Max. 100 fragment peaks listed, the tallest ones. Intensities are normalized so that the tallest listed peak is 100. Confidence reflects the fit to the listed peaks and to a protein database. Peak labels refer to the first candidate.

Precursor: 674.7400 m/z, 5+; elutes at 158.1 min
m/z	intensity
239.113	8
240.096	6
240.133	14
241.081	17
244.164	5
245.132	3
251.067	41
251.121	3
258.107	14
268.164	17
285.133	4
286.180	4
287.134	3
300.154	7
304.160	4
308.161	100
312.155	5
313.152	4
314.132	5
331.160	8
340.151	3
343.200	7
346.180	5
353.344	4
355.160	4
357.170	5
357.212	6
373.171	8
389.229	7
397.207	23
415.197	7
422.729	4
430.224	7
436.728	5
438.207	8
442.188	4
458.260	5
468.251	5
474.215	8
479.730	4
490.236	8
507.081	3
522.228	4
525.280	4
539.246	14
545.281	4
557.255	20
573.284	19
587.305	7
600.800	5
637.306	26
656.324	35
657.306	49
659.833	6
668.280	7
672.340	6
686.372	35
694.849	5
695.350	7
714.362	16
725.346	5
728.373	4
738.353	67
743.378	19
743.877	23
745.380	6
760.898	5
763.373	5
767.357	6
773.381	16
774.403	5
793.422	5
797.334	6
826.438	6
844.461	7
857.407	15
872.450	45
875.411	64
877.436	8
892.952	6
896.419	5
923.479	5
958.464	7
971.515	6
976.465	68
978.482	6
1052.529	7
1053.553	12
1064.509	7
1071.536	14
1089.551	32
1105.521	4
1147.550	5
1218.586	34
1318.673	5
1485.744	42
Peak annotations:
304.160 y2
490.236 y3
637.306 y4
738.353 y5
875.411 y6
438.207 y6^2
976.465 y7
1089.551 y8
545.281 y8^2
1218.586 y9
694.849 y11^2
1485.744 y12
743.378 y12^2
714.362 y18^3
458.260 b4
573.284 b5
686.372 b6
872.450 b7
436.728 b7^2
971.515 b8
287.134 y2-NH3
857.407 y6-H2O
958.464 y7-H2O
479.730 y7-H2O^2
1071.536 y8-H2O
600.800 y9-H2O^2
312.155 b3-H2O
239.113 internal TH
240.096 internal QE-H2O
258.107 internal QE
268.164 internal VPA
300.154 internal AVE
313.152 internal SKD-H2O
314.132 internal PES
331.160 internal SKD
355.160 internal QEP
357.212 internal KDI
373.171 internal EKD
397.207 internal PAVE
415.197 internal DIW
474.215 internal TEKD
557.255 internal PESKD
656.324 internal PESKDV
695.350 y11^2 iso1
743.877 y12^2 iso1
Rank 1: VTEKDIWVQEPESKDVPAVEITHTFWER picked at isotope +1 - very likely, 85%
Matched intensity: 61%
Precursor neutral mass: 3368.664 Da (M+1 peak)
Stretches of unproven order: V1-K4, Q9-E10, P11-V16, A18-V19, E27-R28

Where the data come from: Derived from Homo sapiens. Recorded for this sample: material: colon mucosa biopsy (sigmoid); clinical group: ulcerative colitis (non-inflamed tissue); method: nanoLC C18, Q Exactive Plus, positive DDA, label-free. Digestion was done with trypsin. Fragmentation mode: HCD.